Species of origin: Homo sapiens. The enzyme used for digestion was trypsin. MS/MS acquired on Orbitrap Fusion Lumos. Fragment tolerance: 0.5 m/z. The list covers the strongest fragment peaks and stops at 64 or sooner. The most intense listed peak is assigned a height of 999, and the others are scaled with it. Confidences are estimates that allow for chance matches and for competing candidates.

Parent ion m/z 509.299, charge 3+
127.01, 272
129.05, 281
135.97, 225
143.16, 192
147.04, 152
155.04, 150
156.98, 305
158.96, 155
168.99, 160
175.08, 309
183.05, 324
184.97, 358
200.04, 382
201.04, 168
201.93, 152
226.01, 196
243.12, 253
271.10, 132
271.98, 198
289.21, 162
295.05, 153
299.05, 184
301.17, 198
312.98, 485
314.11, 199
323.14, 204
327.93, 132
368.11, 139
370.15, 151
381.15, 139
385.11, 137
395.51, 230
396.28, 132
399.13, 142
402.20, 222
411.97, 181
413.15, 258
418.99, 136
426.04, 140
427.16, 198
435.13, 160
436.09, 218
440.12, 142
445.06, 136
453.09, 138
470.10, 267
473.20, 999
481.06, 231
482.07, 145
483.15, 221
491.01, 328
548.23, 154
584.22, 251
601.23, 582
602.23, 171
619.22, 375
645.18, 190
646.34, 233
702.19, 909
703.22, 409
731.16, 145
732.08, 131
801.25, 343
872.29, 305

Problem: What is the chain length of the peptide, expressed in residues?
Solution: A total of 14 residues.

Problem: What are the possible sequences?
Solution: LAQVAK[Carbamyl]AVTQALNR
Estimated probability: 90%
Runners-up: none

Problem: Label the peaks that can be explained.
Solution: [(175.08, "y1+ +R"), (289.21, "y2+ +N"), (402.20, "y3+ +L"), (473.20, "y4+ +A"), (601.23, "y5+ +Q"), (301.17, "y5++"), (702.19, "y6+ +T"), (801.25, "y7+ +V"), (872.29, "y8+ +A"), (184.97, "b2+ +LA"), (312.98, "b3+ +Q"), (411.97, "b4+ +V"), (483.15, "b5+ +A"), (619.22, "b12++"), (271.98, "y2-NH3+"), (385.11, "y3-NH3+"), (584.22, "y5-NH3+"), (295.05, "b3-H2O+"), (156.98, "a2+ or y1-H2O+"), (602.23, "y5+ 13C"), (703.22, "y6+ 13C")]